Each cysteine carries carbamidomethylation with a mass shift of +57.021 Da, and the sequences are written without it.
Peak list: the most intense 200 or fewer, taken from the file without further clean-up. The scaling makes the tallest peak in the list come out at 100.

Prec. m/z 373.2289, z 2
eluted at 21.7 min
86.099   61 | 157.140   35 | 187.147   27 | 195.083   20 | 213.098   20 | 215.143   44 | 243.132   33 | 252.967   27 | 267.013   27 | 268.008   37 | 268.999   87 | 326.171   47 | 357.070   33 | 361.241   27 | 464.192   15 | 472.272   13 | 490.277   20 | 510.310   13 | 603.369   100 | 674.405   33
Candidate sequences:
1. AALETLK [strong]
PTMs: none
Chemical formula: C33H60N8O11
Matched intensity: 33%
Backbone bonds with an ion: 3 of 6
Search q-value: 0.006
Protein: Threonine synthase (thrC, O24924)
Residues: 438-444
Species: Helicobacter pylori
Measured neutral mass: 744.443 Da
Order not shown by the fragments: L3-E4, T5-K7
Fragment annotation: 86.099 Imm-L/I, 361.241 y3, 472.272 y4-H2O, 603.369 y5, 674.405 y6

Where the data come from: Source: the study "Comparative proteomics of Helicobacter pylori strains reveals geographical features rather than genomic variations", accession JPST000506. Sample conditions: organism: Helicobacter pylori. The proteins had been digested by trypsin.